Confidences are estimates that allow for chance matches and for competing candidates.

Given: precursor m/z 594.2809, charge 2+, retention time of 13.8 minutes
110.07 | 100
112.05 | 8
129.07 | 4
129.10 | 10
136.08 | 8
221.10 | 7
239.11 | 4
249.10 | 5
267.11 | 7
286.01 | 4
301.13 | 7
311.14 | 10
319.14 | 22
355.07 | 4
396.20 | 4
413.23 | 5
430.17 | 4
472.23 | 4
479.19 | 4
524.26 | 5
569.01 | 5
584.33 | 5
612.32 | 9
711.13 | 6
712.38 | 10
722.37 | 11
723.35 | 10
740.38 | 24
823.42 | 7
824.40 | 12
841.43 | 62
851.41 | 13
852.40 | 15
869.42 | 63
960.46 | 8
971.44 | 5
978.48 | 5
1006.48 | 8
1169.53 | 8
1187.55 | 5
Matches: {"QQRQAQEHY": "99%"}
Mods: none
Formula: C49H74N18O17
Calculated monoisotopic mass: 1186.5479 Da
Error: -0.6 ppm
Share of listed intensity explained: 80%
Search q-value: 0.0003
Protein: Enkurin domain-containing protein 1 (ENKD1, Q9H0I2)
Protein's organism: Homo sapiens
Neutral mass: 1186.547 Da
Annotation: 110.07 is imm H; 136.08 is imm Y; 239.11 is b2-H2O; 249.10 is EH-H2O internal; 267.11 is EH internal; 301.13 is y2-H2O; 319.14 is y2; 396.20 is b3-NH3; 413.23 is b3; 430.17 is y3-H2O; 524.26 is b4-NH3; 584.33 is a5; 612.32 is b5; 712.38 is a6; 722.37 is b6-H2O; 723.35 is b6-NH3; 740.38 is b6; 841.43 is a7; 851.41 is b7-H2O; 852.40 is b7-NH3; 869.42 is b7; 978.48 is a8; 1006.48 is b8; 1187.55 is precursor

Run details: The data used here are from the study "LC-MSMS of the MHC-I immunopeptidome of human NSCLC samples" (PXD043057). Biological source: Homo sapiens. Recorded for this sample: material: lung tumor tissue; clinical group: non-small cell lung carcinoma; extract: MHC class I immunoprecipitation (W6/32), eluted peptides. Prep note: protease digestion skipped. Spectra were acquired on orbitrap.